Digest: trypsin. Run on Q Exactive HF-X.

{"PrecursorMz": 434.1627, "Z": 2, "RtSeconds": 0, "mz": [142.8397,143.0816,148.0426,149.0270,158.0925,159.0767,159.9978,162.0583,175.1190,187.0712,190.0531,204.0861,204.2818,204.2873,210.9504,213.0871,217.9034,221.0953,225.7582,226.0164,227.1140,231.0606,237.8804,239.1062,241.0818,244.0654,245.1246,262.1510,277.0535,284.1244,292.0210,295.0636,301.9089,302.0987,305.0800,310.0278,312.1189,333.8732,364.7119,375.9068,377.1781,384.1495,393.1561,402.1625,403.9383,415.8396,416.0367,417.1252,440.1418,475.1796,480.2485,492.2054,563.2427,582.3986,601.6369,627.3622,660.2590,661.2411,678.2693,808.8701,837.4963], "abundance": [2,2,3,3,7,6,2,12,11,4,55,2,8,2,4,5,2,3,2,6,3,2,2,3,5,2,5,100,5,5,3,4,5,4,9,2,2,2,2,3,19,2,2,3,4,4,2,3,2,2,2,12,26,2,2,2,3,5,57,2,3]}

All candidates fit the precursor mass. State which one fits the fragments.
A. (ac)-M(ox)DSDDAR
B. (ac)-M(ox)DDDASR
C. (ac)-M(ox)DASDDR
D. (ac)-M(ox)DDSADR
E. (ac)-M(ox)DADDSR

Answer: E

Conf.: secure, 99%
Peaks accounted for:
  158.0925 y(1)-NH3+
  159.0767 int(DA-CO)
  162.0583 a(1)+
  175.1190 y(1)+
  187.0712 int(DA)
  190.0531 b(1)+
  231.0606 int(DD)
  241.0818 b(2)-CH4SO+
  245.1246 y(2)-NH3+
  262.1510 y(2)+
  302.0987 int(DAD)
  305.0800 b(2)+
  312.1189 b(3)-CH4SO+
  377.1781 y(3)+
  402.1625 p-CH4SO++
  417.1252 int(DADD)
  475.1796 y(4)-NH3+
  492.2054 y(4)+
  563.2427 y(5)+
  660.2590 y(6)-H2O+
  661.2411 y(6)-NH3+
  678.2693 y(6)+